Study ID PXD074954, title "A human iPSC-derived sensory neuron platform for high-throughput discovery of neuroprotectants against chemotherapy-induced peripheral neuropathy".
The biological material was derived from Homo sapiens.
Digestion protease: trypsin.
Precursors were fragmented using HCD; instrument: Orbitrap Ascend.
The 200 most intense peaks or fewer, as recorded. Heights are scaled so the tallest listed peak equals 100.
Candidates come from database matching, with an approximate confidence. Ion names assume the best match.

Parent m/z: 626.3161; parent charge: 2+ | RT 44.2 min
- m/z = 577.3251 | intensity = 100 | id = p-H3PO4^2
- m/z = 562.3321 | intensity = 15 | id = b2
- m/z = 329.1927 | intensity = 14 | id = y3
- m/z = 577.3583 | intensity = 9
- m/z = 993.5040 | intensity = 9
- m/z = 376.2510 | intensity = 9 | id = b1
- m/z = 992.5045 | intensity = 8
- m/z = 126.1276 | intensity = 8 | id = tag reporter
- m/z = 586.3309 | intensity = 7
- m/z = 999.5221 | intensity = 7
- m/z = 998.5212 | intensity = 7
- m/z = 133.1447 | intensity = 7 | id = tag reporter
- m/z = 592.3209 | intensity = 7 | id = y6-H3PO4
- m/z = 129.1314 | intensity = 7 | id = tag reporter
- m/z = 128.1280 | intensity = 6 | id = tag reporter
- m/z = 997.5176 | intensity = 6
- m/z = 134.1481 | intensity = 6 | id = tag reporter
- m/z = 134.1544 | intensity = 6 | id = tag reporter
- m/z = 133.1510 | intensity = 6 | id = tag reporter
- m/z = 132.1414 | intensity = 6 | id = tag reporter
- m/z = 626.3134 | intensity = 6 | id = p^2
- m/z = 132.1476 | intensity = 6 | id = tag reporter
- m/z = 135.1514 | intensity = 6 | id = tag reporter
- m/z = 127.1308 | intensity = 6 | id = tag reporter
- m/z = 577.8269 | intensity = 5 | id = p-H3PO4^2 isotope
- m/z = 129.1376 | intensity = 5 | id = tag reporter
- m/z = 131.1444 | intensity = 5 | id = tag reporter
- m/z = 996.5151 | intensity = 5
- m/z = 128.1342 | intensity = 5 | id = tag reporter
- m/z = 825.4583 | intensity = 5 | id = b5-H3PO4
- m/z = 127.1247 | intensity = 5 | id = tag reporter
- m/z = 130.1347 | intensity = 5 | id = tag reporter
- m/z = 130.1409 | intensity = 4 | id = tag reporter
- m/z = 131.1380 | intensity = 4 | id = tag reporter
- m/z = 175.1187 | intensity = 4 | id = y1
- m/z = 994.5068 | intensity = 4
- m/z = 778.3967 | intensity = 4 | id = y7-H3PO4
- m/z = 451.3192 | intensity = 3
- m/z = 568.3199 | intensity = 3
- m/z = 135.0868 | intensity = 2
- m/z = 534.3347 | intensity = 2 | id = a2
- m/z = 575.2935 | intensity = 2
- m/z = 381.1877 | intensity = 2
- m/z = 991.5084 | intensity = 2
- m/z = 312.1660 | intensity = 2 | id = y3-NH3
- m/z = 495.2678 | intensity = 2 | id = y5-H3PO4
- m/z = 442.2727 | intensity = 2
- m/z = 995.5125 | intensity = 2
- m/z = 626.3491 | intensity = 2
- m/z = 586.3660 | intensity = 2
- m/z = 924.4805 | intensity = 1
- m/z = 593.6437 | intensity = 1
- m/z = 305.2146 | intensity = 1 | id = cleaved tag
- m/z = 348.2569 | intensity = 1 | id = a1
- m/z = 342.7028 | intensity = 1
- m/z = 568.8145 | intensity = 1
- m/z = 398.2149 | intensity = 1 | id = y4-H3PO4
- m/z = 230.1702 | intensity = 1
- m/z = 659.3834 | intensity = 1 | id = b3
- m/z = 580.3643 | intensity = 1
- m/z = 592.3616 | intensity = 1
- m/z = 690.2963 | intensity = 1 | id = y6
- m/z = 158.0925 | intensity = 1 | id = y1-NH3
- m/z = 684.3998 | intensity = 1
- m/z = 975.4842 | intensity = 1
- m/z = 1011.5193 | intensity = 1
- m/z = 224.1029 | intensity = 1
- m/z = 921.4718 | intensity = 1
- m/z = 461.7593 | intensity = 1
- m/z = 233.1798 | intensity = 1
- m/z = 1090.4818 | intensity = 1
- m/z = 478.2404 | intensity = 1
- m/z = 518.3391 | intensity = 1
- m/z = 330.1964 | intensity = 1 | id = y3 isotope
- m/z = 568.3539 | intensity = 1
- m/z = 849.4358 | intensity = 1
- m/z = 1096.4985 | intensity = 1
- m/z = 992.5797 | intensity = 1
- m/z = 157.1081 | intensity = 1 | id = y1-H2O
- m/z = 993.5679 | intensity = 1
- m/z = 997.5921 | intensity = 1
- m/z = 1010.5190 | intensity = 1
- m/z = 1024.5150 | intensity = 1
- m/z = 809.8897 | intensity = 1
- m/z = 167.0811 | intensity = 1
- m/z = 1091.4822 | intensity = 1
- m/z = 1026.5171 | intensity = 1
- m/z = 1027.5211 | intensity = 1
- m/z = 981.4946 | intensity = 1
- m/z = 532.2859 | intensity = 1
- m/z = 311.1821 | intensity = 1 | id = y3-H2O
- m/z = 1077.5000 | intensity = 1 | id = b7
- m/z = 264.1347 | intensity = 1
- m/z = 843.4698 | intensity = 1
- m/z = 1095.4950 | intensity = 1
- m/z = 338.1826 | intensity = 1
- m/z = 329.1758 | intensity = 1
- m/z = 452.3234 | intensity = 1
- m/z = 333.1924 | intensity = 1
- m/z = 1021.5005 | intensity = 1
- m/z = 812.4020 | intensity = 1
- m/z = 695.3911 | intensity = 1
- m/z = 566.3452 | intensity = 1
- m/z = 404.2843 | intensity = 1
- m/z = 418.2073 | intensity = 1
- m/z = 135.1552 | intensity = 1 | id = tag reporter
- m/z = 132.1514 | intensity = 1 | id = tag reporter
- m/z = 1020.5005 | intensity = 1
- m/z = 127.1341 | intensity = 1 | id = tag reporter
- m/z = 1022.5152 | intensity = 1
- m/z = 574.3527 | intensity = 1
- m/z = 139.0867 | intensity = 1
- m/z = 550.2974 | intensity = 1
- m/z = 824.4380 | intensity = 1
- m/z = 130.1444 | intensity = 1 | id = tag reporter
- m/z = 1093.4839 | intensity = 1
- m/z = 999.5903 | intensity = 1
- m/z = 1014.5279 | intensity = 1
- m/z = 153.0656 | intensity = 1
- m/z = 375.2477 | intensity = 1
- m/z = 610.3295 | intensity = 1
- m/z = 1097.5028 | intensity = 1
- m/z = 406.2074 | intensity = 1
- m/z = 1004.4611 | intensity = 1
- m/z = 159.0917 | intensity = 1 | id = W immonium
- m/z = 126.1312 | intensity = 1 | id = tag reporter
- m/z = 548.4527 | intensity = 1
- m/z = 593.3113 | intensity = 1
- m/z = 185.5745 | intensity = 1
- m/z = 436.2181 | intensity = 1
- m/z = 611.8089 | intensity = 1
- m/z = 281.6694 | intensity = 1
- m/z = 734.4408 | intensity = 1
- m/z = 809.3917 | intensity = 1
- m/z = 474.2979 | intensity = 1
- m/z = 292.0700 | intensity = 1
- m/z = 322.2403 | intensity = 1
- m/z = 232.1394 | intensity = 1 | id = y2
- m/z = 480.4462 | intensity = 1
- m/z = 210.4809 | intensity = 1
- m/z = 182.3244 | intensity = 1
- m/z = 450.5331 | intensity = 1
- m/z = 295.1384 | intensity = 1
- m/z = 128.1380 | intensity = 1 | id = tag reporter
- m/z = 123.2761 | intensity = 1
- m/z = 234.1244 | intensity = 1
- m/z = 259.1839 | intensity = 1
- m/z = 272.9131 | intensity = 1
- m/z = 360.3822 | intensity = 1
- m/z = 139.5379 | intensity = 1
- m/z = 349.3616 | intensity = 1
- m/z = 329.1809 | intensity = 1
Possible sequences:
1. (+304.21)-AWPPS(+79.97)PGR | confident
PTMs: a TMTpro tag on the N-terminus and phosphorylation on S5 | Theoretical neutral mass: 1250.6134 Da | Mass error: +3.4 ppm | Share of listed intensity explained: 69% | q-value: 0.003 | Protein: Junctional cadherin 5-associated protein (JCAD, Q9P266) | Protein positions: 927-934 | Species: Homo sapiens | Observed mass: 1250.618 Da